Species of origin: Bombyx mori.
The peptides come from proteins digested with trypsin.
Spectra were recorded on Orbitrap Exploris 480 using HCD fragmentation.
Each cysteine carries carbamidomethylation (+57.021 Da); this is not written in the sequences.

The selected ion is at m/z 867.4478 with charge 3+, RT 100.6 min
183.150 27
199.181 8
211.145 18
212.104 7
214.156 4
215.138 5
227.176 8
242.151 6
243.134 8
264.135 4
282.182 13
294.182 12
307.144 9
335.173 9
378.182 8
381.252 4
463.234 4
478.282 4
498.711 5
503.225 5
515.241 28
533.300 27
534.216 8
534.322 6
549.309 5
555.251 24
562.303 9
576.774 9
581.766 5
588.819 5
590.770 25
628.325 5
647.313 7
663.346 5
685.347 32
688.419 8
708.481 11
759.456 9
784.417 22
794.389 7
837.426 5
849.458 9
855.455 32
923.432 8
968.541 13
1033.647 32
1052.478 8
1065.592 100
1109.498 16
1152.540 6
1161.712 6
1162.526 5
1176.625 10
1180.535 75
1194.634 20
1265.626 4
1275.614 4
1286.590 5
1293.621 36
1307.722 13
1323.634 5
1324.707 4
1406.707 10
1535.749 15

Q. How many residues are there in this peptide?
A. Its length is 24 residues.

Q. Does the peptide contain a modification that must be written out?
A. No, there is none to report.

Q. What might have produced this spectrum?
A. LPDHVTMEEGALLEPLAVGIHACK (prob. 99%)

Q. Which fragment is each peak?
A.
| m/z | ion |
|---|---|
| 307.144 | y2 |
| 378.182 | y3 |
| 515.241 | y4 |
| 628.325 | y5 |
| 685.347 | y6 |
| 784.417 | y7 |
| 855.455 | y8 |
| 968.541 | y9 |
| 1065.592 | y10 |
| 533.300 | y10(2+) |
| 1194.634 | y11 |
| 1307.722 | y12 |
| 211.145 | b2 |
| 463.234 | b4 |
| 562.303 | b5 |
| 663.346 | b6 |
| 794.389 | b7 |
| 923.432 | b8 |
| 1052.478 | b9 |
| 1109.498 | b10 |
| 555.251 | b10(2+) |
| 1180.535 | b11 |
| 590.770 | b11(2+) |
| 1293.621 | b12 |
| 647.313 | b12(2+) |
| 1406.707 | b13 |
| 1535.749 | b14 |
| 1176.625 | y11-H2O |
| 588.819 | y11-H2O(2+) |
| 1162.526 | b11-H2O |
| 581.766 | b11-H2O(2+) |
| 1275.614 | b12-H2O |
| 183.150 | a2 |
| 1152.540 | a11 |
| 1265.626 | a12 |
| 199.181 | LL-CO internal |
| 215.138 | LE-CO internal |
| 227.176 | LL internal |
| 242.151 | GAL internal |
| 243.134 | LE internal |
| 282.182 | PLA internal |
| 381.252 | PLAV internal |

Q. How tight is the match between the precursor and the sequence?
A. Calculated m/z: 867.4452; error: +3.0 ppm.

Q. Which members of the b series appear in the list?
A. b2, b4, b5, b6, b7, b8, b9, b10, b11, b12, b13 and b14.

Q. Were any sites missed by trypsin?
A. No, none.

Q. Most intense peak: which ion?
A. The ion at m/z 1065.592 is y10, corresponding to the last 10 residues (PLAVGIHACK), charge 1+.